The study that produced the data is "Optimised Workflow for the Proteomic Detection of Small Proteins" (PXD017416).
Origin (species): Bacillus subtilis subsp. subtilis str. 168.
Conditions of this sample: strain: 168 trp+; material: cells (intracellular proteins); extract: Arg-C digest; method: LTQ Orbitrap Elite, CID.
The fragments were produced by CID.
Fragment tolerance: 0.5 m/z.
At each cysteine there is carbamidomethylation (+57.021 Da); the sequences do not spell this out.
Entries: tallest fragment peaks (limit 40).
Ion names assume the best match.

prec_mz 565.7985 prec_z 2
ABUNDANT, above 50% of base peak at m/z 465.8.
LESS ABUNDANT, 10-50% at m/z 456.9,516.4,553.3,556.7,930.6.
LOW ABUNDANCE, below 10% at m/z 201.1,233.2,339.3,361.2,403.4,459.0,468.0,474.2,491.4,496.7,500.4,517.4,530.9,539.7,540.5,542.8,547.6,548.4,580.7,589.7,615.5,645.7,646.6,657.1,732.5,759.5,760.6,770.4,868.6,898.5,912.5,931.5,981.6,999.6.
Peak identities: y2 (233.2), y3 (361.2), y6 (732.5), y8 (930.6), y8 2+ (465.8), b2 (201.1), b7 (770.4), b8 (898.5), b9 (999.6), y8-H2O (912.5), y8-H2O 2+ (456.9), b9-H2O (981.6), precursor-H2O 2+ (556.7), y8 isotope (931.5)
Top hit: AEPTEELKTL
Estimated probability: 0.99
Modifications: none
Formula: C49H83N11O19
Share of listed intensity explained: 65%
Backbone bonds with an ion: 5 of 9
Protein match: Putative phosphoesterase YjcG (yjcG, O31629)
Protein positions: 86-95
Observed mass: 1129.582 Da